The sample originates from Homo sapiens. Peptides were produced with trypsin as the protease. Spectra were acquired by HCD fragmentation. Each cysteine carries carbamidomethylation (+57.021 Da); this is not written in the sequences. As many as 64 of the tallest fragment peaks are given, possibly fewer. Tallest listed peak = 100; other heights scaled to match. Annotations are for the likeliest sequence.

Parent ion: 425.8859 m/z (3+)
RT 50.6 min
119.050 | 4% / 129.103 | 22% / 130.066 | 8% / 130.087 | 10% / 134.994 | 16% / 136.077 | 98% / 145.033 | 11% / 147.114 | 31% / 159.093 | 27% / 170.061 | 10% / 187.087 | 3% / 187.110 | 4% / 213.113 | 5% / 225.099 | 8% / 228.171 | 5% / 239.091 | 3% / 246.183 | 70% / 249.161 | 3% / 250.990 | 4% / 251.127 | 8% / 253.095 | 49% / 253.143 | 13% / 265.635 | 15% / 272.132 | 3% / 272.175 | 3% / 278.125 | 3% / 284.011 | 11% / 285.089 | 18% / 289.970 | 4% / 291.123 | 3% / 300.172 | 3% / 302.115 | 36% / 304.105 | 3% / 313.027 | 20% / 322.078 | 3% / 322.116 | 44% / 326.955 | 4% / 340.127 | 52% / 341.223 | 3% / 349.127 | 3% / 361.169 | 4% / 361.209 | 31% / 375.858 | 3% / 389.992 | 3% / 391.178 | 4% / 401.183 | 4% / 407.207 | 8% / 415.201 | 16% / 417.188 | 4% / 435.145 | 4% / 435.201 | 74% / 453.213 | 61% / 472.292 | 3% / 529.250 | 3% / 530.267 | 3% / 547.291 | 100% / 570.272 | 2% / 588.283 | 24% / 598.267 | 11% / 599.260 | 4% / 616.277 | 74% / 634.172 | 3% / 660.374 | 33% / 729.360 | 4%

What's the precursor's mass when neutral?
Using (m/z − 1.00728) × 3, the mass is 1274.636 Da.

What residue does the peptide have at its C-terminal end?
Residue: lysine (K).

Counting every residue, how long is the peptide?
Length: 10 residues.

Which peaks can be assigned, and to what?
ion	m/z
y1 +K	147.11
y2 +V	246.18
y3 +D	361.21
y4 +W	547.29
y5 +I	660.37
b2 +DH	253.10
b3 +S	340.13
b4 +I	453.21
b5 +Y	616.28
b6 +I	729.36
y1-18	129.10
y1-17	130.09
y2-18	228.17
y4-17	530.27
y4-17^2	265.64
b3-18	322.12
b4-18	435.20
b5-18	598.27
a2	225.10
a5	588.28
IW-28 internal	272.18
IW internal	300.17
WD internal	302.12
WDV internal	401.18
IWD internal	415.20
immonium Y	136.08
immonium W	159.09

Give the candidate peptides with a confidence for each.
DHSIYIWDVK - 99%